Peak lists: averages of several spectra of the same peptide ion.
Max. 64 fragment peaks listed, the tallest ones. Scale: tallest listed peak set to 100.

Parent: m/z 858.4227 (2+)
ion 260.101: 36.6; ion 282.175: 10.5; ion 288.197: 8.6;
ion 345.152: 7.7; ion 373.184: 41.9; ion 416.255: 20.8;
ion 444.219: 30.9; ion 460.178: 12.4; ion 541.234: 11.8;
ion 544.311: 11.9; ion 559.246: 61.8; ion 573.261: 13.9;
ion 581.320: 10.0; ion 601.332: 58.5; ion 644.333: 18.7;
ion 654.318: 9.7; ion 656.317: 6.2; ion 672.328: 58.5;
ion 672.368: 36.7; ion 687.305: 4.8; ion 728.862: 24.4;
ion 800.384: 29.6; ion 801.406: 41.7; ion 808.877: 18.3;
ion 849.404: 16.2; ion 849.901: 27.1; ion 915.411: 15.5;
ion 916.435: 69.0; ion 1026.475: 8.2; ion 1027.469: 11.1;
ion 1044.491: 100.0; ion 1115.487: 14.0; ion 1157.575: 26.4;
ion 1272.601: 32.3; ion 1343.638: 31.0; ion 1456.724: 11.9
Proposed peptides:
#1 VC[Carbamidomethyl]IADIQDEAGQQLR (confident)
Formula: C70H118N22O26S
Theoretical neutral mass: 1714.8308 Da
Bonds covered: 13 of 14
Order taken from the database: L14-R15
What each peak is:
| m/z | ion |
|---|---|
| 916.435 | y8 |
| 559.246 | b5 |
| 601.332 | y5 |
| 672.328 | b6 |
| 373.184 | b3 |
| 801.406 | y7 |
| 672.368 | y6 |
| 260.101 | b2 |
| 1272.601 | y11 |
| 1343.638 | y12 |
| 444.219 | b4 |
| 800.384 | b7 |
| 849.901 | precursor-NH3^2 |
| 1157.575 | y10 |
| 728.862 | y13^2 |
| 416.255 | y3 |
| 644.333 | a6 |
| 808.877 | y14^2 |
| 849.404 | precursor-H2O^2 |
| 915.411 | b8 |
| 1115.487 | b10 |
| 460.178 | int. C[Carbamidomethyl]IAD |
| 544.311 | y4 |
| 1456.724 | y13 |
| 541.234 | b5-H2O |
| 1027.469 | y9-NH3 |
| 654.318 | b6-H2O |
| 288.197 | y2 |
| 345.152 | int. C[Carbamidomethyl]IA |

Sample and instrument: Sample organism: Zea mays. Ions fragmented via CID.